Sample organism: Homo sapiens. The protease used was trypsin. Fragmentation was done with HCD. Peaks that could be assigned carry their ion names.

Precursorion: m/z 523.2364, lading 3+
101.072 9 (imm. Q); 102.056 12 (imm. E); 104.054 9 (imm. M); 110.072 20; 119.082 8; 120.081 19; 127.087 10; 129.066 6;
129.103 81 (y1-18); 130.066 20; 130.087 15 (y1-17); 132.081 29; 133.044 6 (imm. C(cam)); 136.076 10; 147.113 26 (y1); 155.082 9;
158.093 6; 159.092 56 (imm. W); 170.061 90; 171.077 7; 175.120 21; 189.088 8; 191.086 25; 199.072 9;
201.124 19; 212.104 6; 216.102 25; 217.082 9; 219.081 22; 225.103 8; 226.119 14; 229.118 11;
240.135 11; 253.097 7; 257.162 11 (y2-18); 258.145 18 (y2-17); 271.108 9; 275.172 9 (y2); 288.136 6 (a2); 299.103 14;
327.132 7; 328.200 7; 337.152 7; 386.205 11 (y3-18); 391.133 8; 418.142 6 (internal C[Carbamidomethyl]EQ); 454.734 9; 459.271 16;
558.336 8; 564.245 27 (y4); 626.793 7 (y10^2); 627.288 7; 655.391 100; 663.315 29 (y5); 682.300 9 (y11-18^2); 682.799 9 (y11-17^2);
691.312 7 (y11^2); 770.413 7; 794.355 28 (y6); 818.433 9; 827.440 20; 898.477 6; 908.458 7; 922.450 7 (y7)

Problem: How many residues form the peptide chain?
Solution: Its length is 12 residues.

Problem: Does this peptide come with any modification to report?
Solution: The answer is yes: carbamidomethylation on C9.

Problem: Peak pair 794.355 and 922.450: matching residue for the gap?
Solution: Here the gap is 128.095, a match for lysine (K) with its residue mass of 128.095.

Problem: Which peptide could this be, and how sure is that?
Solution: WESENKMVC[Carbamidomethyl]EQK (secure)

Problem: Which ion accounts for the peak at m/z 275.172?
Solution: Identity of m/z 275.172: y2 - the last 2 residues (QK), charge 1+.

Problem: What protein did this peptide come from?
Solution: Cellular retinoic acid-binding protein 2 (CRABP2, P29373), residues 88 to 99.

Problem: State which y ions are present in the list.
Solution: y1, y2, y4, y5, y6, y7, y10 and y11.